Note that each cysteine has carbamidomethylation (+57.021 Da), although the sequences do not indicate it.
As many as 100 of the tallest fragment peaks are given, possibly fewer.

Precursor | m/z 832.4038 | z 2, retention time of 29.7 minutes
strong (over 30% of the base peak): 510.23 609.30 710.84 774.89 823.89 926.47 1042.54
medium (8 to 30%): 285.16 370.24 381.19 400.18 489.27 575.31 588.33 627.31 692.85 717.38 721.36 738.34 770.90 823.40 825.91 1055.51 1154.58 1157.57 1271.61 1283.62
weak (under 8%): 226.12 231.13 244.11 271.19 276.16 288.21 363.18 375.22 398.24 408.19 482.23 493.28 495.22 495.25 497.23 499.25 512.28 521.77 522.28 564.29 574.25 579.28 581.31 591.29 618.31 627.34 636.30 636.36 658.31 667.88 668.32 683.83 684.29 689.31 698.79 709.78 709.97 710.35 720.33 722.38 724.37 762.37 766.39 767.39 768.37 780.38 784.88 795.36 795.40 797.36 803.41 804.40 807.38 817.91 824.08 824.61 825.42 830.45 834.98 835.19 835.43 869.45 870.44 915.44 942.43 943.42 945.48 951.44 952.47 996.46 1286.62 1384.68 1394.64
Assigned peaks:
mz,ion
575.31,y5
722.38,y6
869.45,y7
926.47,y8
1055.51,y9
1154.58,y10
1283.62,y11
710.84,y12²⁺
774.89,y13²⁺
381.19,b3
510.23,b4
609.30,b5
738.34,b6
795.36,b7
942.43,b8
766.39,y13-NH3²⁺
226.12,b2-H2O
363.18,b3-H2O
591.29,b5-H2O
720.33,b6-H2O
482.23,a4
823.40,prec-H2O²⁺
823.89,prec-NH3²⁺
495.22,int. HEVE
Proposed peptide: DKHEVEGFFGTELR, probability 99%
Mods: none
Monoisotopic mass: 1662.8002 Da
Precursor error: -4.3 ppm
Explained intensity: 48%
Measured neutral mass: 1662.793 Da

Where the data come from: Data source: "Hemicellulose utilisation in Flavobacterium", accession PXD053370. In terms of species, the sample is from Flavobacterium sp. F52. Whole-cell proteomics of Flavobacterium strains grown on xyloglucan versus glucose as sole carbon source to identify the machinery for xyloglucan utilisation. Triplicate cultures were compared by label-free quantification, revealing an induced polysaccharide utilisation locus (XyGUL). Proteolysis: trypsin. MS instrument: Orbitrap Fusion.